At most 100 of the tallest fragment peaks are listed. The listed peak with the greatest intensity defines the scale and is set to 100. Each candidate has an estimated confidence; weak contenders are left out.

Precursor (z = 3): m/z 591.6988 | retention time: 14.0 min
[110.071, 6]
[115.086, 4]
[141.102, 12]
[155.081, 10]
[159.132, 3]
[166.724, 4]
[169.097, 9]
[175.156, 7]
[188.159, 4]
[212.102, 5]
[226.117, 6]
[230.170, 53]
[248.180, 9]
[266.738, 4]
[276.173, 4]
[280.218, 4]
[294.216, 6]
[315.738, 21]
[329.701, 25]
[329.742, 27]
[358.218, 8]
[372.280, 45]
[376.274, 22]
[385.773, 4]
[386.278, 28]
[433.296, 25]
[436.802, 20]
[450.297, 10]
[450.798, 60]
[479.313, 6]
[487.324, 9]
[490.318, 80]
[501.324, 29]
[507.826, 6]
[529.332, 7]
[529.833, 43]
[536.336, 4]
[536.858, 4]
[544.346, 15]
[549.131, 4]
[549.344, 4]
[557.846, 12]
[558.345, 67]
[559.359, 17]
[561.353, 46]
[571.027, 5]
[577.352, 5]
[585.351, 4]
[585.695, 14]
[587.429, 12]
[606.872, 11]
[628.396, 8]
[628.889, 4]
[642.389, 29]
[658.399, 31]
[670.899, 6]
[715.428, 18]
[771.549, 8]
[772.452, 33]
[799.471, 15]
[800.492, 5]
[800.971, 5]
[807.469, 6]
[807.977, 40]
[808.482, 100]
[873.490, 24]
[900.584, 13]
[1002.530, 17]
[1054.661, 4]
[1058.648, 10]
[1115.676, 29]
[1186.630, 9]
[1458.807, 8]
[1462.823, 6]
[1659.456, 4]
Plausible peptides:
1. (tmt)-K(tmt)AIETGGPAGGK(tmt) 0.99
Modifications: a TMT 6/10/11-plex tag on the N-terminus, a TMT 6/10/11-plex tag on K1 and a TMT 6/10/11-plex tag on K12 | Calculated monoisotopic mass: 1772.0765 Da | Error: -1.1 ppm | Bond coverage: 11 of 11 | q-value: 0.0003 | Protein match: Poly [ADP-ribose] polymerase (PARP1, A0A8V0Z8L1) | Protein positions: 85-96 | Neutral mass: 1772.075 Da | Order taken from the database: none
Peak assignments: PA-28 internal = 141.102, GP internal = 155.081, PA internal = 169.097, GGP internal = 212.102, GPA internal = 226.117, tag ion = 230.170, b1^2 = 294.216, b2^2 = 329.742, y6^2 = 358.218, y1 = 376.274, b3^2 = 386.278, y2 = 433.296, b4^2 = 450.798, y3 = 490.318, b5^2 = 501.324, b6^2 = 529.833, b7-18^2 = 549.344, b7^2 = 558.345, y4 = 561.353, parent-18^3 = 585.695, b1 = 587.429, b8^2 = 606.872, b9^2 = 642.389, y5 = 658.399, b10^2 = 670.899, y6 = 715.428, b3 = 771.549, y7 = 772.452, y8 = 873.490, b4 = 900.584, y9 = 1002.530, b6 = 1058.648, b7 = 1115.676

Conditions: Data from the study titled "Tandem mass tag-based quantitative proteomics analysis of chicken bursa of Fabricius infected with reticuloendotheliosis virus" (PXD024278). Species sampled: Gallus gallus. The peptides result from digestion with trypsin. Instrument: Q Exactive Plus, HCD.